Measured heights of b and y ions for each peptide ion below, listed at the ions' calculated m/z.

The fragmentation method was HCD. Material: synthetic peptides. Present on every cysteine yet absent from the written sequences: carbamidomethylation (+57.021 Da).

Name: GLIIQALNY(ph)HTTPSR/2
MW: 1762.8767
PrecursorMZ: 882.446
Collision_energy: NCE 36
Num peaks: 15
171.11 32 b2
175.12 33 y1
284.20 100 b3
359.20 64 y3
397.28 11 b4
460.25 29 y4
561.30 27 y5
584.76 8 y9^2
596.38 8 b6
698.36 34 y6
941.39 22 y7
1055.43 56 y8
1168.51 69 y9
1239.55 68 y10
1480.69 18 y12

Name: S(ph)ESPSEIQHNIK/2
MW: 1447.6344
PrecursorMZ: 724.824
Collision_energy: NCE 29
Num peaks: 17
147.11 9 y1
260.20 6 y2
297.05 9 b2
374.24 10 y3
384.08 10 b3
484.76 3 y8^2
511.30 15 y4
533.29 100 y9^2
576.80 45 y10^2
639.36 17 y5
641.33 3 y11^2
752.44 13 y6
881.48 8 y7
968.52 14 y8
1065.57 48 y9
1152.60 4 y10
1302.54 3 b11

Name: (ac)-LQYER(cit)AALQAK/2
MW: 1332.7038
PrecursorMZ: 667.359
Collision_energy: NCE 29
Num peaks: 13
147.11 19 y1
218.15 38 y2
284.16 100 b2
346.21 25 y3
447.22 19 b3
459.29 34 y4
530.33 32 y5
576.27 20 b4
601.37 60 y6
758.45 23 y7
804.39 7 b6
887.49 30 y8
1050.56 49 y9

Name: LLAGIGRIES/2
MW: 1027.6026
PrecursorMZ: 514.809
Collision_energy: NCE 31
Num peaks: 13
106.05 2 y1
227.18 42 b2
298.21 5 b3
337.70 2 y6^2
355.23 6 b4
401.72 2 y8^2
504.28 1 y4
561.30 24 y5
674.38 7 y6
681.44 1 b7
731.40 33 y7
802.44 100 y8
915.53 8 y9